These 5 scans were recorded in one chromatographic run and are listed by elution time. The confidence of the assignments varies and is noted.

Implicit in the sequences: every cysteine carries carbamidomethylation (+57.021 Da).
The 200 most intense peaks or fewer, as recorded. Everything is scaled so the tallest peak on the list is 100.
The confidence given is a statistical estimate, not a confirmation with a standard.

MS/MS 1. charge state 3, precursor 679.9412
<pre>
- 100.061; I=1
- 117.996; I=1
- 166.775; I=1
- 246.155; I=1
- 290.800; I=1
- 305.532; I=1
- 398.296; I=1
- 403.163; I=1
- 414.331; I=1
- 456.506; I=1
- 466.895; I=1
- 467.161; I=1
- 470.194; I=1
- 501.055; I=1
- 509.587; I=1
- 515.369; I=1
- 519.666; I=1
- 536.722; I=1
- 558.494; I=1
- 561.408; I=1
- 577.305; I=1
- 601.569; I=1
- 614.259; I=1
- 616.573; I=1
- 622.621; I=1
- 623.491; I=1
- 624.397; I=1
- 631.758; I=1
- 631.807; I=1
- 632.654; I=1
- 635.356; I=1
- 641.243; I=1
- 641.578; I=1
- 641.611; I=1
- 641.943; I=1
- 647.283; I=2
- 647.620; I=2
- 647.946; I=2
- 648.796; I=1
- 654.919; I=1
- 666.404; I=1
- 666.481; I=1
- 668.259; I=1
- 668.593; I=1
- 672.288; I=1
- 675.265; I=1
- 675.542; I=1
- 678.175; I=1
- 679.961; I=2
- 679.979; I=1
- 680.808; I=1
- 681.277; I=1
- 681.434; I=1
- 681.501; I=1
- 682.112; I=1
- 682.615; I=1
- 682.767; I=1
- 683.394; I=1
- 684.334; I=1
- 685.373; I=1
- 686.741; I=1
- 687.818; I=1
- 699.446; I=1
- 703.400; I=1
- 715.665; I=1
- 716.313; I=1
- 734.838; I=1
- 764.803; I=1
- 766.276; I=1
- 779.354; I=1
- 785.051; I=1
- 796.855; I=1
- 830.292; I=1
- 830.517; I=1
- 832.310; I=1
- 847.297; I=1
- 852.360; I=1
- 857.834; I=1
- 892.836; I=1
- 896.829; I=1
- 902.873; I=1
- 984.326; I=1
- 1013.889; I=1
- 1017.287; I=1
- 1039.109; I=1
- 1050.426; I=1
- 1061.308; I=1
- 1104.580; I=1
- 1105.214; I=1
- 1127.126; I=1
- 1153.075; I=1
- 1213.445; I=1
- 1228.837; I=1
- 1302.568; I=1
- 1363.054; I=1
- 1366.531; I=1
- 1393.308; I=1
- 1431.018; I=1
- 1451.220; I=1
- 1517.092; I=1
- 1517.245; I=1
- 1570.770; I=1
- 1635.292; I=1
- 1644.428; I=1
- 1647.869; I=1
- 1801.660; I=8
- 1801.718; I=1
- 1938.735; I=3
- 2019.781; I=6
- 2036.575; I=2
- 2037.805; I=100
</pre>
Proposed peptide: VHSGERPY(ph)ACEHCEAR
Match probability: 0.55
Close rivals: VHS(ph)GERPYACEHCEAR (prob. 0.05)
Matched peaks, assuming the first: 2037.805 (prec) | 1801.660 (y14) | 1938.735 (y15) | 647.283 (prec-H3PO4+++) | 647.620 (prec-H3PO4+++ iso1) | 672.288 (y5) | 686.741 (y10++) | 675.265 (b11-NH3++) | 832.310 (b13++) | 892.836 (y14-NH3++) | 896.829 (b14++) | 857.834 (y13++) | 246.155 (y2) | 764.803 (y11++) | 1366.531 (b11)

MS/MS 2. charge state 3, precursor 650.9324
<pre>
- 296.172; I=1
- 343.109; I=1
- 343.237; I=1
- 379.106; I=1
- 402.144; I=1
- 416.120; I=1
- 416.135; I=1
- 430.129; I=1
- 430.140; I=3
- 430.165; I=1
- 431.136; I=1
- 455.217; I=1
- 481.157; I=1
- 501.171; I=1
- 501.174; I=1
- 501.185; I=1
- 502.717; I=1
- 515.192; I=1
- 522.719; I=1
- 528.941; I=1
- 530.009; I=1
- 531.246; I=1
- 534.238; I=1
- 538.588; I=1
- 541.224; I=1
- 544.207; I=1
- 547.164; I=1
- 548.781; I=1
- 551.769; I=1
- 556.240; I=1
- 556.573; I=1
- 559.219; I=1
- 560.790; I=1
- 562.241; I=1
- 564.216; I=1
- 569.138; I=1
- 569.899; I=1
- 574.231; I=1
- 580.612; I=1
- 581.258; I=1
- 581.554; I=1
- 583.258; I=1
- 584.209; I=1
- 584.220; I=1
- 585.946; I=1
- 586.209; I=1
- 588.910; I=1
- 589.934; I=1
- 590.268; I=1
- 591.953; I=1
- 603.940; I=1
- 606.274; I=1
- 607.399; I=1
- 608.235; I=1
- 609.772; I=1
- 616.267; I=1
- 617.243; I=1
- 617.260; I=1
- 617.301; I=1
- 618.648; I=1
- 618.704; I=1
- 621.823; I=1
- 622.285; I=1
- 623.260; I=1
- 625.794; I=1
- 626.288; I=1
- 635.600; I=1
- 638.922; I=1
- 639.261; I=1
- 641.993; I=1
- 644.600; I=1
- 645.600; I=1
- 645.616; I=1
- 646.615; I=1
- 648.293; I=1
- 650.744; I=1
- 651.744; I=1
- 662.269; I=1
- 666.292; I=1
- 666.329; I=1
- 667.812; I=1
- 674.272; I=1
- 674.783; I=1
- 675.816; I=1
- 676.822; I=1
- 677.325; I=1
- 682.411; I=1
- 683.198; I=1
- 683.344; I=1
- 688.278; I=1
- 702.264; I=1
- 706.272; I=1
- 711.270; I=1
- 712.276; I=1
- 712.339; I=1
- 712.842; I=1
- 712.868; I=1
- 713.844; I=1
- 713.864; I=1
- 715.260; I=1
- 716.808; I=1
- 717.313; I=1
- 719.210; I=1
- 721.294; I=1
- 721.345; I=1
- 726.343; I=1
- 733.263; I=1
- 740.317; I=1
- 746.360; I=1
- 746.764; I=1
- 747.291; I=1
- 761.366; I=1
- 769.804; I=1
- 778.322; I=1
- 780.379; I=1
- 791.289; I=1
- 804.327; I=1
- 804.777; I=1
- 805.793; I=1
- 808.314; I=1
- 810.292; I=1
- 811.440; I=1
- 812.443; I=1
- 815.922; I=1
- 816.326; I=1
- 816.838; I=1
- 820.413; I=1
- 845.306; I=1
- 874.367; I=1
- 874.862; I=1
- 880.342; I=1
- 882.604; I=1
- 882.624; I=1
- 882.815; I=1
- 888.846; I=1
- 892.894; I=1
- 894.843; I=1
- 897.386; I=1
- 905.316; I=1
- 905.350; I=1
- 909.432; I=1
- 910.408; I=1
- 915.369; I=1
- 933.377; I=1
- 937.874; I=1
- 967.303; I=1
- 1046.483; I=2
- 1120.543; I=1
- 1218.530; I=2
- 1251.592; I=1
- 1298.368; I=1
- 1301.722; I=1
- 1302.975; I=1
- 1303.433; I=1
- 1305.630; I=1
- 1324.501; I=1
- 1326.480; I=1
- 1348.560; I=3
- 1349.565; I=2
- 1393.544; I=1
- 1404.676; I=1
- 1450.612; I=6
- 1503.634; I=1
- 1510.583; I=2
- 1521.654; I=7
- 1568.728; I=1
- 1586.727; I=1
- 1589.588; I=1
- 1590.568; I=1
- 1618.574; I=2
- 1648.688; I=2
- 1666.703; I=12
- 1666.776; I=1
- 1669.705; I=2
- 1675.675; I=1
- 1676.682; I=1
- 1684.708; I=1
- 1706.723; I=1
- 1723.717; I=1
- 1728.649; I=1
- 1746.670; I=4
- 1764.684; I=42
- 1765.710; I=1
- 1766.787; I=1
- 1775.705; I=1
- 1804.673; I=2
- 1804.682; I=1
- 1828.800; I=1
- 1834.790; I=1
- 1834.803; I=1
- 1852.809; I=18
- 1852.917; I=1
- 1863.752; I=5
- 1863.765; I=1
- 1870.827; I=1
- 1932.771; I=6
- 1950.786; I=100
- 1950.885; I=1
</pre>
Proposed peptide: SVY(ph)ATMGDHENRS(ph)PVK
Match probability: 0.65
Close rivals: S(ph)VYATMGDHENRS(ph)PVK (prob. 0.35)
Matched peaks, assuming the first: 1950.786 (prec) | 1764.684 (y14) | 1666.703 (y14-H3PO4) | 1521.654 (y13) | 1450.612 (y12) | 1863.752 (y15) | 1746.670 (y14-H2O) | 430.140 (b3) | 1804.673 (b15) | 1218.530 (y10) | 1046.483 (y8) | 1510.583 (b13-H3PO4) | 712.339 (y13-H3PO4++) | 609.772 (y10++) | 1251.592 (y11-H3PO4) | 1503.634 (y13-H2O) | 1120.543 (y10-H3PO4) | 501.174 (b4) | 1590.568 (b13-H2O) | 584.209 (b5-H2O) | 343.237 (y3) | 666.329 (y5) | 1706.723 (b15-H3PO4) | 811.440 (y7-H3PO4) | 586.209 (b10++) | 721.294 (b12++) | 715.260 (b6-H2O) | 905.316 (b8) | 712.842 (y13-H3PO4++ iso1) | 717.313 (y12-H2O++ iso1) | 812.443 (y7-H3PO4 iso1) | 626.288 (y11-H3PO4++) | 733.263 (b6) | 780.379 (y6) | 804.327 (b14-H3PO4++) | 402.144 (a3) | 716.808 (y12-H2O++) | 581.258 (y9++) | 515.192 (internal VY(ph)AT) | 547.164 (internal Y(ph)ATM) | 455.217 (y7++) | 682.411 (y6-H3PO4) | 804.777 (b13++) | 416.120 (internal Y(ph)AT) | 909.432 (y7) | 666.292 (y11-H2O++)

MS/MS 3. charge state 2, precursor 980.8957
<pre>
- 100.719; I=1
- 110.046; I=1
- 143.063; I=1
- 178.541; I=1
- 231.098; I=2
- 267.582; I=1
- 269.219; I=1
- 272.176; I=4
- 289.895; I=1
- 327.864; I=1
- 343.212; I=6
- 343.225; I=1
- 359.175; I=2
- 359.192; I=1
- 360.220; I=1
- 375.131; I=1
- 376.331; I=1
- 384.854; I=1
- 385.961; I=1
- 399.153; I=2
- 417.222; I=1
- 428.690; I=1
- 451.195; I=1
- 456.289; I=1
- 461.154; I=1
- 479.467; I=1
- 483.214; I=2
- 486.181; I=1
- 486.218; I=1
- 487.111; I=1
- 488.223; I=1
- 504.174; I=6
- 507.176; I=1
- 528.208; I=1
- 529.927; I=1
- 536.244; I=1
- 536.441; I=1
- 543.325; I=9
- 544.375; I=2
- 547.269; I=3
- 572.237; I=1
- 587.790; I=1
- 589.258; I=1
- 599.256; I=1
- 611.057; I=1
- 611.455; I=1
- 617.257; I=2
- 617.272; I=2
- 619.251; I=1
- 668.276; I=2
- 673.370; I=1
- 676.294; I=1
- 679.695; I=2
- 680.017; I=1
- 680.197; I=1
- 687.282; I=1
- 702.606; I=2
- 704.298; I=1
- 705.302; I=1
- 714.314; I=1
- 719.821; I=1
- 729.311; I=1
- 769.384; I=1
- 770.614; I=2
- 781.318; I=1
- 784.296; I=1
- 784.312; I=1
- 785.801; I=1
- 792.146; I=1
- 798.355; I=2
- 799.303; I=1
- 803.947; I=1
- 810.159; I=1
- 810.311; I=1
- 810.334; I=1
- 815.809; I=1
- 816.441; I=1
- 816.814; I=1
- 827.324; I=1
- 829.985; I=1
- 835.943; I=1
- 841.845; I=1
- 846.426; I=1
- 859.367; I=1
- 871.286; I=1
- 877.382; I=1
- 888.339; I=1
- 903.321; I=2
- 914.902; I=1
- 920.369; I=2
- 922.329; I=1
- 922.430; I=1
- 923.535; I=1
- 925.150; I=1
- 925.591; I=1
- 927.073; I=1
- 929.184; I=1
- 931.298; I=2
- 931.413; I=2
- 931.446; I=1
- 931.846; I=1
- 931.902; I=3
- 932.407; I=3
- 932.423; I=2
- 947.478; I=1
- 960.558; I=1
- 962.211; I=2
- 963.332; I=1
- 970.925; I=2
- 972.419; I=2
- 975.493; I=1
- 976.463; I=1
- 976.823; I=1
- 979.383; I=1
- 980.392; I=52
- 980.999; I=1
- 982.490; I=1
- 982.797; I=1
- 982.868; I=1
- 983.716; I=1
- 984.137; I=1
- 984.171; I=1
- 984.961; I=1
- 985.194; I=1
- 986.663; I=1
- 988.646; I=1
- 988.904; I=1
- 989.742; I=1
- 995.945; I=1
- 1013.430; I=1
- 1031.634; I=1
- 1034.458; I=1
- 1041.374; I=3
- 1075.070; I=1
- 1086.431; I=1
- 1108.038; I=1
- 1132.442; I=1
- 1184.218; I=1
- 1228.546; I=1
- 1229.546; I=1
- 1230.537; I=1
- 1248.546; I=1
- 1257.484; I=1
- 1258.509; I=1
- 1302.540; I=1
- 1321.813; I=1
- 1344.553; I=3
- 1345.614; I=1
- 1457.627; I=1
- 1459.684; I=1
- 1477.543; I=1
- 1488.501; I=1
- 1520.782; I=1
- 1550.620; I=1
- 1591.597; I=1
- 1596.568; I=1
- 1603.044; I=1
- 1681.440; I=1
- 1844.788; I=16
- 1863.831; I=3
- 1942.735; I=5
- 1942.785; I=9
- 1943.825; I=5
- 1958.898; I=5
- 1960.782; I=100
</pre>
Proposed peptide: MNEEISS(ph)DSESESLAPR
Match probability: 0.55
Close rivals: MNEEISSDS(ph)ESESLAPR (prob. 0.20); MNEEISSDSES(ph)ESLAPR (prob. 0.20)
Matched peaks, assuming the first: 1960.782 (prec) | 543.325 (y5) | 343.212 (y3) | 504.174 (b4) | 272.176 (y2) | 1344.553 (y12) | 931.902 (prec-H3PO4++) | 932.407 (prec-H3PO4++ iso1) | 617.257 (b5) | 1457.627 (y13) | 975.493 (y9) | 729.311 (y13++) | 704.298 (b6) | 1257.484 (y11) | 375.131 (b3) | 871.286 (b7) | 1488.501 (b13-NH3) | 599.256 (b5-H2O) | 676.294 (a6) | 456.289 (y4) | 888.339 (b8-H3PO4)

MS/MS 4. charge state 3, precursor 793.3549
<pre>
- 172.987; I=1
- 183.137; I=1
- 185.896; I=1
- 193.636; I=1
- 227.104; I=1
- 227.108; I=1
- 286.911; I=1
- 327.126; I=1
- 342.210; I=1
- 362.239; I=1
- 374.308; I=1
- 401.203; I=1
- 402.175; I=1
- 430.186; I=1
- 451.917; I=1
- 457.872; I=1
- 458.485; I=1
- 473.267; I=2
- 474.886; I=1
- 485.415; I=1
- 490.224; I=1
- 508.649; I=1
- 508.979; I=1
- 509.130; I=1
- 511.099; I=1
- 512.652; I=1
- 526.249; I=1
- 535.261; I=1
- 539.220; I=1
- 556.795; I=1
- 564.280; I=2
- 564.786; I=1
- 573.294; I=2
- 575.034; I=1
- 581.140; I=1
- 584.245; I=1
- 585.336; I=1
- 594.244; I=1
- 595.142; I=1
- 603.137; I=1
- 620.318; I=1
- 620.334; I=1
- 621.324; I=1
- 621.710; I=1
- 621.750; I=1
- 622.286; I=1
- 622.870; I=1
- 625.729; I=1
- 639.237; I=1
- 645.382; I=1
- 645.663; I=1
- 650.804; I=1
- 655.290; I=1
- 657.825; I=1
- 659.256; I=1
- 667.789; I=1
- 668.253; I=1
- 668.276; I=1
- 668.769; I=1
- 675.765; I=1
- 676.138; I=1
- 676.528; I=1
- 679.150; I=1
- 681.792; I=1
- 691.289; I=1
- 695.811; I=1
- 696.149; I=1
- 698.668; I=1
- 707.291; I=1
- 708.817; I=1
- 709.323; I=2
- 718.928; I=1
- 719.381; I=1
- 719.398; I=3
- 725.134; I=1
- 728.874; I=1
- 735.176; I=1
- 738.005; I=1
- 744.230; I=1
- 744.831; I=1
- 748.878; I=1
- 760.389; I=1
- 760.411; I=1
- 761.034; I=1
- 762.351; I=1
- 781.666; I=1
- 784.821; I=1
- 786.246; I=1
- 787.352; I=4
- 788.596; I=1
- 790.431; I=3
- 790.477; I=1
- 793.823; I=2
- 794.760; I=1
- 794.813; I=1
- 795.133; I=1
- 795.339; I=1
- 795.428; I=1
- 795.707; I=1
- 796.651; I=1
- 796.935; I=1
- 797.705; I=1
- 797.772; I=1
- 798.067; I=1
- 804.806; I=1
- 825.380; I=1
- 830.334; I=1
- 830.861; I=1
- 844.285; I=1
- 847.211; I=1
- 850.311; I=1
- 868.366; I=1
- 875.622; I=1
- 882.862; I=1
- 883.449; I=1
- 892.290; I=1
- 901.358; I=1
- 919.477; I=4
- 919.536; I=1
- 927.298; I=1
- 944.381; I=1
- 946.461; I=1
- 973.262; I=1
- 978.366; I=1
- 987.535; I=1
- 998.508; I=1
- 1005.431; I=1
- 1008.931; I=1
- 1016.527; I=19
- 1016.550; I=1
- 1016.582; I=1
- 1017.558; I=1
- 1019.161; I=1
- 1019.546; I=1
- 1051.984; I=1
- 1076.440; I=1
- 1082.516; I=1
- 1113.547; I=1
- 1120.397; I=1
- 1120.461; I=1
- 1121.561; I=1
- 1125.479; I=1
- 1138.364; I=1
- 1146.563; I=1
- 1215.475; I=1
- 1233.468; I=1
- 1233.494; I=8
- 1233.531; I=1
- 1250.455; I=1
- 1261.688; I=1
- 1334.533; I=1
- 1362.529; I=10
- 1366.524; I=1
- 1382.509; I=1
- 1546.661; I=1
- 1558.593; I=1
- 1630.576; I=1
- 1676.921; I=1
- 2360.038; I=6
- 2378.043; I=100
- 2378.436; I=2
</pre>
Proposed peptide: LLDRFDY(ph)DDEPEAVEESKK
Match probability: 0.90
Matched peaks: 2378.043 (prec) | 1016.527 (y9) | 1362.529 (b10) | 1233.494 (b9) | 919.477 (y8) | 787.352 (prec-H2O+++) | 790.431 (y7) | 719.398 (y6) | 564.280 (y10-H2O++) | 473.267 (y4-H2O) | 573.294 (y10++) | 564.786 (y10-H2O++ iso1) | 622.286 (y11-NH3++) | 620.334 (y5) | 830.334 (b13++) | 1076.440 (y17++) | 342.210 (b3) | 998.508 (y9-H2O) | 362.239 (y3) | 603.137 (internal Y(ph)DDE) | 944.381 (b15++) | 645.382 (b5) | 1215.475 (b9-H2O) | 1334.533 (a10) | 760.411 (b6) | 1008.931 (b16++)

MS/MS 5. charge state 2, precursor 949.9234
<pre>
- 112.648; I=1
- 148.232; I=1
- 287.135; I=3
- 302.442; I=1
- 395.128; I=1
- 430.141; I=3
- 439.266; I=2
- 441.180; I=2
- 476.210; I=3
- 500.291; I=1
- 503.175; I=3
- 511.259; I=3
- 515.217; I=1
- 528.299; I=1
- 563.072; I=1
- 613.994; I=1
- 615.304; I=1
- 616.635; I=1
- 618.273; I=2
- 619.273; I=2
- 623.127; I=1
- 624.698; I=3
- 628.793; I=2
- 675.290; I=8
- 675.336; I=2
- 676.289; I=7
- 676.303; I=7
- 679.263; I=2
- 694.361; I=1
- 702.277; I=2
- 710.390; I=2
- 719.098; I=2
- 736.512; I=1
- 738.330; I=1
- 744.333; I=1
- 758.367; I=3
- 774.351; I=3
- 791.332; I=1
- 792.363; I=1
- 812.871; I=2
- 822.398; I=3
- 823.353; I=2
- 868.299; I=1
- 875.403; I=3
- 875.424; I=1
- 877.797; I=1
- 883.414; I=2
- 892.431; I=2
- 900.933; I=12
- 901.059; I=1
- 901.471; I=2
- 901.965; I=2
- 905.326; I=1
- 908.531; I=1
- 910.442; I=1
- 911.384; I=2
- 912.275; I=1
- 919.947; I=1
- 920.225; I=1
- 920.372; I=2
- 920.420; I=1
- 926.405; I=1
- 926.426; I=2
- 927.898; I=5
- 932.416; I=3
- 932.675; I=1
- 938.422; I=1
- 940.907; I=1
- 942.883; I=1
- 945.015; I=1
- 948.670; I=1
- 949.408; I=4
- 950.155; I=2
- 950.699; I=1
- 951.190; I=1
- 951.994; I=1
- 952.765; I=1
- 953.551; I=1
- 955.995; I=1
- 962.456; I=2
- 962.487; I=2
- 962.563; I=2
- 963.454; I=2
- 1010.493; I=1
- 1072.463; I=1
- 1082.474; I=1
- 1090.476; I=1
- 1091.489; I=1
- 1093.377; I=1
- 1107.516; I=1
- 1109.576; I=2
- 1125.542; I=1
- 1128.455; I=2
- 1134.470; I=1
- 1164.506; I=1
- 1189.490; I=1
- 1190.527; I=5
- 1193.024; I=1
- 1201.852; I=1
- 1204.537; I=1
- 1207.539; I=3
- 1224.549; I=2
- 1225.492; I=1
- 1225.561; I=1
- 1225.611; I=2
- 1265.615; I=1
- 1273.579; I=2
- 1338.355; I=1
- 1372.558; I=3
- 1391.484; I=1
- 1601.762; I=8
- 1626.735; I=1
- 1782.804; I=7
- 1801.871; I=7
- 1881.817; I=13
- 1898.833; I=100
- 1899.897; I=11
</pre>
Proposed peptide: QASQLS(ph)LESTVGPCGER
Match probability: 0.98
Matched peaks: 1898.833 (prec) | 900.933 (prec-H3PO4++) | 1601.762 (y15-H3PO4) | 675.290 (y6) | 676.289 (y6 iso1) | 875.403 (y8) | 287.135 (b3) | 774.351 (y7) | 1207.539 (b11-NH3) | 511.259 (b5-NH3) | 1224.549 (b11) | 618.273 (y5) | 1273.579 (y12-H3PO4) | 920.372 (b8-NH3) | 710.390 (b7-H3PO4) | 940.907 (prec-H2O++) | 791.332 (b7-NH3) | 1225.561 (b11 iso1) | 1626.735 (b16-H3PO4)

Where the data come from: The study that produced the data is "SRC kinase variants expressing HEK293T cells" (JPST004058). The sample under study is from Homo sapiens. Conditions of this sample: strain: HEK293T; material: cell lysate; extract: TiO2 phosphopeptide enrichment. The peptides result from digestion with trypsin.